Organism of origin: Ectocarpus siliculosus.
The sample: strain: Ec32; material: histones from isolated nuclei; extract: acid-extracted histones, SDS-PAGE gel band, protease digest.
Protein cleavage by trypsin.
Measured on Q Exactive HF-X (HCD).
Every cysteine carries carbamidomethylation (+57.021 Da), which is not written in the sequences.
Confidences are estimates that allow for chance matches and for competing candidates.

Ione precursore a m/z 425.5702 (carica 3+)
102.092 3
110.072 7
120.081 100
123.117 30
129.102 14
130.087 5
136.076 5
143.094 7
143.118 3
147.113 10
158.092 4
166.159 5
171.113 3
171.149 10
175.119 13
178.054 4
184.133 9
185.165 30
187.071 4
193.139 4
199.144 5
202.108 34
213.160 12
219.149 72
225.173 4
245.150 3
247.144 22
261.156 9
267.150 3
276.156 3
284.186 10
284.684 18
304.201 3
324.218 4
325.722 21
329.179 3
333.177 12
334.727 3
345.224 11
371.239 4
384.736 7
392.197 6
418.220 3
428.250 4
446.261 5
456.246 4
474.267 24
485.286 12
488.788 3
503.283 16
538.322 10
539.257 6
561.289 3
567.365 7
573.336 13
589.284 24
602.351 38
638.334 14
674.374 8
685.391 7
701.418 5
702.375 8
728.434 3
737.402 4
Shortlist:
- RNFGNIVEGLR	firm, 99%
Modifications: none | Molecular formula: C55H91N19O16 | Mass error: -0.3 ppm | Share of listed intensity explained: 28% | Bonds covered: 6 of 10 | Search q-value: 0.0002 | Taxon: Ectocarpus siliculosus | Order not shown by the fragments: R1-F3, G4-N5, G9-L10
Fragment annotation: 120.081 -> imm. F, 589.284 -> b5, 474.267 -> y4, 573.336 -> y5, 175.119 -> y1, 345.224 -> y3, 674.374 -> a6, 702.375 -> b6, 456.246 -> internal NIVE, 158.092 -> y1-NH3, 561.289 -> a5, 418.220 -> b3